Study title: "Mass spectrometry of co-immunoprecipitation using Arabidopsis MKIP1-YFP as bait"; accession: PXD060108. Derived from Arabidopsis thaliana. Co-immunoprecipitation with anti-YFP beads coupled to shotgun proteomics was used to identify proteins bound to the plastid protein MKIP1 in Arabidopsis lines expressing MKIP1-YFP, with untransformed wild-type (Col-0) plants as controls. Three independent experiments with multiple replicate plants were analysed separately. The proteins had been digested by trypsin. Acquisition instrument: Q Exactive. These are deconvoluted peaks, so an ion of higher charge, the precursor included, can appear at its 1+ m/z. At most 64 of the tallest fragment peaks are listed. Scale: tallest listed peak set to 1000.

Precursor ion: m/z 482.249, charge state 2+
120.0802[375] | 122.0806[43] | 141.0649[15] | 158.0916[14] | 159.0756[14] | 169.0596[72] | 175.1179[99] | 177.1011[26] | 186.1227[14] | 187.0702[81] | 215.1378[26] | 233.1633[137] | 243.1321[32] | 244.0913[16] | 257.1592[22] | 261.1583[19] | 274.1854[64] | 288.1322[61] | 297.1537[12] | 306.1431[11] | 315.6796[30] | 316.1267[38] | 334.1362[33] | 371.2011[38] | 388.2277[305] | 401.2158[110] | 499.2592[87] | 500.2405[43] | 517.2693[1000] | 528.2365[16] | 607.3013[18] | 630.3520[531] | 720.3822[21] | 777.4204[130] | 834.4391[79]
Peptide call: EGFIENVR [almost certain]
Formula: C42H66N12O14 | Calculated mass: 962.4821 Da | Intensity explained: 91% | Cleavages seen: 7 of 7 | Source protein: Small ribosomal subunit protein uS8c (rps8, P56801) | Location: 42-49 | Observed mass: 962.483 Da
Peaks accounted for: {"120.0802": "Imm-F", "158.0916": "y1-17", "159.0756": "a2", "169.0596": "b2-18", "175.1179": "y1", "187.0702": "b2", "215.1378": "internal-IE-28", "233.1633": "internal-FI-28", "243.1321": "internal-IE", "244.0913": "internal-EN", "257.1592": "y2-17", "261.1583": "internal-FI", "274.1854": "y2", "306.1431": "a3", "315.6796": "y5^2+", "316.1267": "b3-18", "334.1362": "b3", "371.2011": "y3-17", "388.2277": "y3", "499.2592": "y4-18", "500.2405": "y4-17", "517.2693": "y4", "630.3520": "y5", "777.4204": "y6", "834.4391": "y7"}